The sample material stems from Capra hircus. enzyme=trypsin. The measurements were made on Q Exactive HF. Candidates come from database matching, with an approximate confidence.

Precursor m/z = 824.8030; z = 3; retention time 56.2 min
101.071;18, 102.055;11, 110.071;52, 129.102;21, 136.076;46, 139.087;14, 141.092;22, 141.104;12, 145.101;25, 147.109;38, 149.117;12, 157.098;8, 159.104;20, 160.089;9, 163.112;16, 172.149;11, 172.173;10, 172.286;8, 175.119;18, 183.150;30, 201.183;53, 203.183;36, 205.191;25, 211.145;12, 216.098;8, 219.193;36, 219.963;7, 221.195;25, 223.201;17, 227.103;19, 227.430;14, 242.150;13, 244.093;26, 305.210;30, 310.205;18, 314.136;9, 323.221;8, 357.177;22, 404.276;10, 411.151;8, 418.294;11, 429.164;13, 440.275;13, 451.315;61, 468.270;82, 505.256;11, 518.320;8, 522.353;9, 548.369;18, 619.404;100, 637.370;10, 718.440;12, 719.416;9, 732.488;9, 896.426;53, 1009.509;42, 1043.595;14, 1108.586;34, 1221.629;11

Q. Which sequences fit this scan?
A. (+304.21)-YPESDLVLQDYLIPAK(+304.21)
Reliability: 0.90

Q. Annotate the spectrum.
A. y1 (451.315), y2 (522.353), y3 (619.404), y3^2 (310.205), y4 (732.488), b1 (468.270), b5 (896.426), b6 (1009.509), b7 (1108.586), a1 (440.275), internal LQD (357.177), imm. Q (101.071), imm. E (102.055), imm. Y (136.076), cleaved tag (305.210)